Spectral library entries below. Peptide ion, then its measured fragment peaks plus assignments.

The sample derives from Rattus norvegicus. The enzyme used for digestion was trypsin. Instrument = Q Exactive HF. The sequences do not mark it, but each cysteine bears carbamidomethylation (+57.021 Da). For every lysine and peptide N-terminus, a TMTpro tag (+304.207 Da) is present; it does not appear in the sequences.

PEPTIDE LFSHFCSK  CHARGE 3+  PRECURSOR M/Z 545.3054
110.071(100) (immonium H)
111.055(1)
120.081(23) (immonium F)
136.076(3)
165.102(5)
175.119(2)
179.092(2)
197.103(4) (int. SH-28)
225.098(3) (int. SH)
230.170(7)
232.140(2)
232.177(2)
233.180(3)
257.140(2) (int. HF-28)
285.134(3) (int. HF)
305.214(9) (tag ion)
308.106(2) (int. FC)
323.225(3)
336.145(1)
349.695(2) (y3^2)
354.156(1) (int. FSH-18)
372.166(3) (int. FSH)
388.288(4)
390.303(5) (a1)
394.175(1)
415.210(2)
417.295(1)
418.298(18) (b1)
432.270(1)
434.256(2)
440.282(1)
451.320(19) (y1)
474.316(2)
534.785(2)
537.375(2) (a2)
538.246(1)
538.352(27) (y2)
565.367(26) (b2)
614.383(6)
620.321(7)
622.390(2)
624.404(7) (a3)
633.386(1)
634.344(1)
634.388(20) (b3-18)
651.394(3)
652.399(69) (b3)
680.371(1) (y3-18)
685.315(1)
690.332(1)
691.394(1)
697.381(2)
698.382(37) (y3)
719.389(3)
727.465(1)
743.452(4)
748.395(1)
761.463(24) (a4)
771.447(9) (b4-18)
781.408(1)
789.457(27) (b4)
822.373(2)
826.386(1)
845.450(23) (y4)
889.457(3)
908.531(6) (a5)
909.408(1)
929.502(2)
935.524(1)
936.525(6) (b5)
982.510(7) (y5)
1005.548(2)
1022.455(1)
1027.471(2)
1040.464(1)
1055.471(2)
1061.490(2)
1069.542(4) (y6)
1096.556(3) (b6)
1168.554(1)
1200.602(1)
1216.611(3) (y7)
1241.593(2)
1247.613(1)
1294.605(2)
1301.628(2)
1306.645(2)
1311.630(6)
1313.627(10)
1319.657(10)
1323.671(5)
1325.665(4)
1329.694(3)
1401.731(2)
1404.741(2)
1455.749(2)
1459.757(2)
1472.765(15)
1477.783(20)
1633.900(13) (precursor)
Estimated confidence: 0.99